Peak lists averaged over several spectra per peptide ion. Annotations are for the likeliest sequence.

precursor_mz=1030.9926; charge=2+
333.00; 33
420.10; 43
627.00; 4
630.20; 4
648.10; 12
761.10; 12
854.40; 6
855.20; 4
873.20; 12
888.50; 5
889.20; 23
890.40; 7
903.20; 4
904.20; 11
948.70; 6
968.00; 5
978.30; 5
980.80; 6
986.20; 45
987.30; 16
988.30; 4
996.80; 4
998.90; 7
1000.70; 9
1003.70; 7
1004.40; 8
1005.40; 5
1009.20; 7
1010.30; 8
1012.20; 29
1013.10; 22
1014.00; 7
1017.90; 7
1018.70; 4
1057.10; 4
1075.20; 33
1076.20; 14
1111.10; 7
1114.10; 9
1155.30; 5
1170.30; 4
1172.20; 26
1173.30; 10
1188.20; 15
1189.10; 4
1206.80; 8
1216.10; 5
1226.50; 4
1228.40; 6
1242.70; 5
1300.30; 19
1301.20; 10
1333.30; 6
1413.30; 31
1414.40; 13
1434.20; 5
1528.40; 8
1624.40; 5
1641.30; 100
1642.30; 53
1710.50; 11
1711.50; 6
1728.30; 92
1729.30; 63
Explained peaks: 333.00 -> y3, 420.10 -> y4, 627.00 -> b6, 630.20 -> y6-H2O, 648.10 -> y6, 761.10 -> y7, 873.20 -> b8, 889.20 -> y8, 986.20 -> b9, 987.30 -> b9 M+1, 1075.20 -> y9, 1076.20 -> y9 M+1, 1155.30 -> b10-NH3, 1170.30 -> y10-H2O, 1172.20 -> b10, 1173.30 -> b10 M+1, 1188.20 -> y10, 1189.10 -> y10 M+1, 1300.30 -> b11, 1301.20 -> b11 M+1, 1413.30 -> b12, 1414.40 -> b12 M+1, 1528.40 -> b13, 1710.50 -> b15-H2O
Peptide matches:
  LQGSLQDMLWQLDLSPGC(+57.02) (high)
PTMs: carbamidomethylation on C18
Monoisotopic mass: 2059.9707 Da
Bond coverage: 9 of 17
Protein match: Leptin (LEP, P41159)
Residues: 150-167
Order not fixed by the main ion series: L1-Q6, D7-M8, P16-C18

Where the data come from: The material is from Homo sapiens. Spectra were acquired by CID fragmentation. The fragment scans are low resolution (about ±0.5 m/z).